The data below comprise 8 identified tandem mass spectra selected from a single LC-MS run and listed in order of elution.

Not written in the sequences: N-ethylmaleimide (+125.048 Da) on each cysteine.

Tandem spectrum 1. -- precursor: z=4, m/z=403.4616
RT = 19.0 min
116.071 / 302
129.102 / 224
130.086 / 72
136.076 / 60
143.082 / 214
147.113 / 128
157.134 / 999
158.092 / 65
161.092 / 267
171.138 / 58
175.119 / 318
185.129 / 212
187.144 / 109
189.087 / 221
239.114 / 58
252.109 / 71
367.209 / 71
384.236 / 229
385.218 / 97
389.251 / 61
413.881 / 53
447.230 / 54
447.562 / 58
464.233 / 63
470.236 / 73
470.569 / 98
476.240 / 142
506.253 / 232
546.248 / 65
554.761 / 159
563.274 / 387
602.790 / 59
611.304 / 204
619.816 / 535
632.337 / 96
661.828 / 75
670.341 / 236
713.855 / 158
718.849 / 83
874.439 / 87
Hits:
1. ALSTLNHNQNENKK	almost certain
Peak labels: 129.102 is y1-H2O | 130.086 is y1-NH3 | 147.113 is y1 | 157.134 is a2 | 161.092 is internal ST-CO | 185.129 is b2 | 189.087 is internal ST | 252.109 is internal NH | 389.251 is y3 | 447.230 is y11³⁺ | 447.562 is y11³⁺ M+1 | 476.240 is y12³⁺ | 506.253 is y8²⁺ | 554.761 is y9-NH3²⁺ | 563.274 is y9²⁺ | 602.790 is b11-H2O²⁺ | 611.304 is y10-NH3²⁺ | 619.816 is y10²⁺ | 632.337 is y5 | 661.828 is y11-NH3²⁺ | 670.341 is y11²⁺ | 713.855 is y12²⁺ | 874.439 is y7

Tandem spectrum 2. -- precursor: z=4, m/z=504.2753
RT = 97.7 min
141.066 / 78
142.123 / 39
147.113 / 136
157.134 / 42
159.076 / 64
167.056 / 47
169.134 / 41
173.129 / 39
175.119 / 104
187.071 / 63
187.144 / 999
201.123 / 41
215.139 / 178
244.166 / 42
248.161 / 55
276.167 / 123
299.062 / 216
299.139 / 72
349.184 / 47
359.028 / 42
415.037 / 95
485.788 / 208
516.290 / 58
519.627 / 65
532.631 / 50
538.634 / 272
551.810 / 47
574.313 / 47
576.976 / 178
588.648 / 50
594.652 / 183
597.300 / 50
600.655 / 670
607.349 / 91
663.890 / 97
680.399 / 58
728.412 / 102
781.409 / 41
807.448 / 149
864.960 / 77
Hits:
1. TIADGTEIKDGERLPVATK	almost certain
Peak labels: 141.066 is internal GT-H2O | 147.113 is y1 | 159.076 is internal GT | 187.071 is internal AD | 187.144 is a2 | 201.123 is y4-NH3²⁺ | 215.139 is b2 | 248.161 is y2 | 485.788 is y9²⁺ | 519.627 is y14³⁺ | 538.634 is y15³⁺ | 576.976 is y16³⁺ | 600.655 is y17³⁺ | 607.349 is y11²⁺ | 663.890 is y12²⁺ | 728.412 is y13²⁺ | 807.448 is y15²⁺ | 864.960 is y16²⁺

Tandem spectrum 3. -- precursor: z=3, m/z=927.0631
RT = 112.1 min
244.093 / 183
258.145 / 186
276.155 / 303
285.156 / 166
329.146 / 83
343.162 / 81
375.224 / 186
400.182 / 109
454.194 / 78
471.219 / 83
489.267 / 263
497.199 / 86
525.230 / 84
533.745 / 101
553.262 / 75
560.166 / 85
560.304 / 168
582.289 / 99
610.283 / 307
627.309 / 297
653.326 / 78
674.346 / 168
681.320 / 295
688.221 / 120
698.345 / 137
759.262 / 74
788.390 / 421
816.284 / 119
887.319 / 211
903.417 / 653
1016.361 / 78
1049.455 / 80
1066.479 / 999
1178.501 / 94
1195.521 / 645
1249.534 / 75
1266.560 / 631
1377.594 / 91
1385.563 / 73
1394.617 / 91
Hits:
1. GVQDNLACTDDQQAEYDNNANVEK	almost certain
Peak labels: 244.093 is internal QD | 258.145 is y2-H2O | 276.155 is y2 | 285.156 is b3 | 329.146 is internal QAE | 343.162 is internal VQD | 375.224 is y3 | 400.182 is b4 | 471.219 is internal QDNL | 489.267 is y4 | 497.199 is b5-NH3 | 525.230 is y9-NH3²⁺ | 533.745 is y9²⁺ | 560.166 is internal CTDD | 560.304 is y5 | 610.283 is b6-NH3 | 627.309 is b6 | 674.346 is y6 | 681.320 is b7-NH3 | 698.345 is b7 | 788.390 is y7 | 903.417 is y8 | 1049.455 is y9-NH3 | 1066.479 is y9 | 1178.501 is y10-NH3 | 1195.521 is y10 | 1249.534 is y11-NH3 | 1266.560 is y11 | 1377.594 is y12-NH3 | 1385.563 is b12 | 1394.617 is y12

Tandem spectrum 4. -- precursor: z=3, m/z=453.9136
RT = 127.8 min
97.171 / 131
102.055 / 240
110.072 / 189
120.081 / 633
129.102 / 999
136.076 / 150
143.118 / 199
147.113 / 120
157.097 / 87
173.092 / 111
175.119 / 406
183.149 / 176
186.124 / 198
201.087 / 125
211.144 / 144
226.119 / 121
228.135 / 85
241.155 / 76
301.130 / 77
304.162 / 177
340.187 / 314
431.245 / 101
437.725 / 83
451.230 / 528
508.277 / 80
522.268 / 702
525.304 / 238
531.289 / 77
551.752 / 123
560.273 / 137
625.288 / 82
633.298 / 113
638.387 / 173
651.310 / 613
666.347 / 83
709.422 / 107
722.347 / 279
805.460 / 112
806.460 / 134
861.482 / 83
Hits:
1. GKPLELAEAFER	almost certain
Peak labels: 102.055 is immonium E | 120.081 is immonium F | 173.092 is internal AE-CO | 175.119 is y1 | 183.149 is internal PL-CO | 186.124 is b2 | 201.087 is internal AE | 211.144 is internal PL | 226.119 is y3²⁺ | 304.162 is y2 | 340.187 is internal PLE | 451.230 is y3 | 508.277 is b5-NH3 | 522.268 is y4 | 525.304 is b5 | 633.298 is y5-H2O | 638.387 is b6 | 651.310 is y5 | 709.422 is b7 | 722.347 is y6

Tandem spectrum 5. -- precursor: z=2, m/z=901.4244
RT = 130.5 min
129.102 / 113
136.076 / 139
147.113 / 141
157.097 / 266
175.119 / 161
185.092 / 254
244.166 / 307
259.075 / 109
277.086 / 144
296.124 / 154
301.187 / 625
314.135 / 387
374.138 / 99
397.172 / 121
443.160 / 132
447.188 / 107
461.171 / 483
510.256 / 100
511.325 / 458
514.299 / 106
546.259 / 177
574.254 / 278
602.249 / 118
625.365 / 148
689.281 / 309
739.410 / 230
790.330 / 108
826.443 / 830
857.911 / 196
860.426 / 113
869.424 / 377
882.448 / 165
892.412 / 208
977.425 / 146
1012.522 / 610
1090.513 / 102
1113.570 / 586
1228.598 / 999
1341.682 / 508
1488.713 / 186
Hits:
1. SPEM(ox)LDTWSNNPIGPK	almost certain
Peak labels: 129.102 is y1-H2O | 147.113 is y1 | 157.097 is a2 | 185.092 is b2 | 244.166 is y2 | 259.075 is internal EM(ox)-H2O | 277.086 is internal EM(ox) | 296.124 is b3-H2O | 301.187 is y3 | 314.135 is b3 | 374.138 is internal PEM(ox) | 397.172 is b4-CH4SO | 443.160 is b4-H2O | 461.171 is b4 | 510.256 is b5-CH4SO | 511.325 is y5 | 546.259 is a5 | 574.254 is b5 | 602.249 is internal PEM(ox)LD | 625.365 is y6 | 689.281 is b6 | 739.410 is y7 | 790.330 is b7 | 826.443 is y8 | 857.911 is y15²⁺ | 869.424 is precursor-CH4SO²⁺ | 892.412 is precursor-H2O²⁺ | 1012.522 is y9 | 1113.570 is y10 | 1228.598 is y11 | 1341.682 is y12 | 1488.713 is y13

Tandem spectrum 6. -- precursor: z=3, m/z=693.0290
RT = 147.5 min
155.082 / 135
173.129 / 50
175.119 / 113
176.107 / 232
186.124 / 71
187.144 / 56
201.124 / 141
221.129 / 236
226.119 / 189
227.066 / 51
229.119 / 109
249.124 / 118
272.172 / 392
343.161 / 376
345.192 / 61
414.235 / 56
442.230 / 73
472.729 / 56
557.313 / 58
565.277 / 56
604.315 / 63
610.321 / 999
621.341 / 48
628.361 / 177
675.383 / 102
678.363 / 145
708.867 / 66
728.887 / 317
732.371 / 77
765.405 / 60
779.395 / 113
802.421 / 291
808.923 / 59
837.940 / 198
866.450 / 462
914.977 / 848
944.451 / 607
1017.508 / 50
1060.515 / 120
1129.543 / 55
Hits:
1. FTPGAFTNQIQPAFREPR	highly likely
Peak labels: 155.082 is internal PG | 175.119 is y1 | 221.129 is a2 | 226.119 is internal QP | 249.124 is b2 | 272.172 is y2 | 557.313 is y4 | 610.321 is y16³⁺ | 621.341 is y10²⁺ | 678.363 is y11²⁺ | 728.887 is y12²⁺ | 802.421 is y13²⁺ | 837.940 is y14²⁺ | 866.450 is y15²⁺ | 914.977 is y16²⁺ | 1060.515 is b10-NH3

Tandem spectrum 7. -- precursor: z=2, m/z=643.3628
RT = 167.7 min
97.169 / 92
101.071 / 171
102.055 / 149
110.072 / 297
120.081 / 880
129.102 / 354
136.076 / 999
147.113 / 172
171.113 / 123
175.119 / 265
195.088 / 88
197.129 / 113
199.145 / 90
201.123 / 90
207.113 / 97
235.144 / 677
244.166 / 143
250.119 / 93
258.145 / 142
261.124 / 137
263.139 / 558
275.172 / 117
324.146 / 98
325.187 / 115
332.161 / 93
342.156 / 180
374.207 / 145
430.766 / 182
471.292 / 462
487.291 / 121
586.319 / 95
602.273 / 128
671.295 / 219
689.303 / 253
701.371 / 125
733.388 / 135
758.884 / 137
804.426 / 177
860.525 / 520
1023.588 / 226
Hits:
1. VYYPYLLINK	highly likely
Peak labels: 129.102 is y1-H2O | 136.076 is immonium Y | 147.113 is y1 | 235.144 is a2 | 263.139 is b2 | 374.207 is internal PYL | 430.766 is y7²⁺ | 487.291 is internal PYLL | 860.525 is y7 | 1023.588 is y8

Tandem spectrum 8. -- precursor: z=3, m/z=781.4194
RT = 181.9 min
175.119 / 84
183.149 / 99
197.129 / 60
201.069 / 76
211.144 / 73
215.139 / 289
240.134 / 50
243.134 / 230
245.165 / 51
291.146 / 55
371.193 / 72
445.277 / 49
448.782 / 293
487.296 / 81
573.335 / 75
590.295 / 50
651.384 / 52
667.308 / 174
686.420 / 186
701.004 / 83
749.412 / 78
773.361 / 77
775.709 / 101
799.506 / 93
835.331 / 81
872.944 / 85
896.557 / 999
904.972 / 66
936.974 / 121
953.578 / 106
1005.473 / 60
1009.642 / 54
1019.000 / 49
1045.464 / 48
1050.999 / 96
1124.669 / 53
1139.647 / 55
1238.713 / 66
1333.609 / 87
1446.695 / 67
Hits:
1. LEQKPFDM(ox)VNDLPILQQAVK	almost certain
Peak labels: 183.149 is internal LP-CO | 211.144 is internal LP | 215.139 is a2 | 243.134 is b2 | 371.193 is b3 | 445.277 is y4 | 448.782 is y8²⁺ | 573.335 is y5 | 651.384 is internal PILQQA | 667.308 is b11²⁺ | 686.420 is y6 | 799.506 is y7 | 896.557 is y8 | 1005.473 is b8 | 1009.642 is y9 | 1124.669 is y10 | 1238.713 is y11 | 1333.609 is b11 | 1446.695 is b12

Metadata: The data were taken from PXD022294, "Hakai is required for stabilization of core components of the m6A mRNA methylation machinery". The origin of the sample is Drosophila melanogaster. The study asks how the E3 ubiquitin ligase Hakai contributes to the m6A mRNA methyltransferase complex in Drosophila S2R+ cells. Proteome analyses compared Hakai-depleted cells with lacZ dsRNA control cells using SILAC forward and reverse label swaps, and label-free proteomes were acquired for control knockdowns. Recorded for this sample: strain: S2R+; material: cells; genotype: control knockdown (lacZ dsRNA). Proteins were digested with trypsin. The instrument was Q Exactive Plus, and the fragmentation method was HCD.